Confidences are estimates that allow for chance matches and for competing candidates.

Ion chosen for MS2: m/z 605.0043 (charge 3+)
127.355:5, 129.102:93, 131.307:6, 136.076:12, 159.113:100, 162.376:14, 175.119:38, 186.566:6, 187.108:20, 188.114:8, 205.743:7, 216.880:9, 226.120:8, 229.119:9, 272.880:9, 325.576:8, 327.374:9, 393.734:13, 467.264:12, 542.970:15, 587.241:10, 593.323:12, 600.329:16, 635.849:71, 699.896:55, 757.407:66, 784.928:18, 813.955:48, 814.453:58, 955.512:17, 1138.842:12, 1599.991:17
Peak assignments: a2 at 159.113; y1 at 175.119; b2 at 187.108; int(LD) at 229.119; y6^2 at 393.734; y14^3 at 542.970; y10^2 at 600.329; y11^2 at 635.849; y12^2 at 699.896; y13^2 at 757.407; y14^2 at 813.955; y14^2 iso1 at 814.453
ID: SVLDKAVQADQVVRER
Match confidence: 0.90
Cleavages seen: 7 of 15
Measured neutral mass: 1811.991 Da

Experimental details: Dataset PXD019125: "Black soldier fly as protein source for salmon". Material from Salmo salar was analysed. The study tested how diets with graded levels of black soldier fly larvae meal or paste, replacing part of the protein of a fishmeal and plant protein control diet, affect gut health, immune response and the skin mucus proteome of pre-smolt Atlantic salmon. Seven diets (two controls, three larvae meal levels, two larvae paste levels) were fed to triplicate tanks for seven weeks, and skin mucus from three fish per diet was analysed by label-free proteomics. Skin mucus soluble protein (20 µg in PBS, pH 8 with ammonium bicarbonate) digested with trypsin overnight; nanoLC (Ultimate 3000) coupled to Q Exactive LC-MS/MS; MaxQuant label-free (MaxLFQ) quantification against salmon proteome. Sample details: material: skin mucus; time: 7 weeks of feeding. Cleavage enzyme: trypsin. Spectra were acquired by HCD fragmentation; the instrument was Q Exactive.